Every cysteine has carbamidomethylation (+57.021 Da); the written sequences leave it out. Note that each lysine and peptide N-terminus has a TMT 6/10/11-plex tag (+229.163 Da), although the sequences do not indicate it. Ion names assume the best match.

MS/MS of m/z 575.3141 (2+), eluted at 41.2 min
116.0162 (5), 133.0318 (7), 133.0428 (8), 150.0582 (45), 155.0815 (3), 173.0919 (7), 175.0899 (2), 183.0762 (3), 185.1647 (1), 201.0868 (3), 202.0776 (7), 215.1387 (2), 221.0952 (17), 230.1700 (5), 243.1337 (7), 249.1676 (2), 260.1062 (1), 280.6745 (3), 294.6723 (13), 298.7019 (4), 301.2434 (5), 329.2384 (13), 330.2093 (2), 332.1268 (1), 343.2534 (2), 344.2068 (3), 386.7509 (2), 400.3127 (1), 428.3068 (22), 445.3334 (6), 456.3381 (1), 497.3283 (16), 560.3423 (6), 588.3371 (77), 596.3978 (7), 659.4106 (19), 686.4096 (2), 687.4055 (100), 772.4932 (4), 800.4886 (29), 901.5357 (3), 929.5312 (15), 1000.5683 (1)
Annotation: {"133.04": "imm(C(cam))", "150.06": "y1", "173.09": "int EA-CO", "183.08": "int EA-H2O", "201.09": "int EA", "215.14": "int IE-CO", "221.10": "y2", "230.17": "tag ion", "243.13": "int IE", "260.11": "int VC", "301.24": "a1", "329.24": "b1", "332.13": "y3-H2O", "400.31": "a2", "428.31": "b2", "560.34": "a3", "588.34": "b3", "659.41": "a4", "687.41": "b4", "772.49": "a5", "800.49": "b5", "901.54": "a6", "929.53": "b6", "1000.57": "b7"}
First choice: VVCVIEAM (high, 99%)
Mods: only the fixed ones | Chemical formula: C47[13C]4H89N10[15N]O14S2 | Calculated mass: 1148.6136 Da | Explained intensity: 82% | Precursor neutral mass: 1148.614 Da | Order not fixed by the main ion series: none

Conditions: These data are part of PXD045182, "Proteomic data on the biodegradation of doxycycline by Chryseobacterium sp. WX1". The sample material stems from Chryseobacterium sp. P567. Conditions of this sample: strain: WX1; material: cells; time: 24 h; medium: doxycycline degradation medium. Protease used: trypsin. Instrument: Orbitrap Exploris 480; fragmentation: HCD.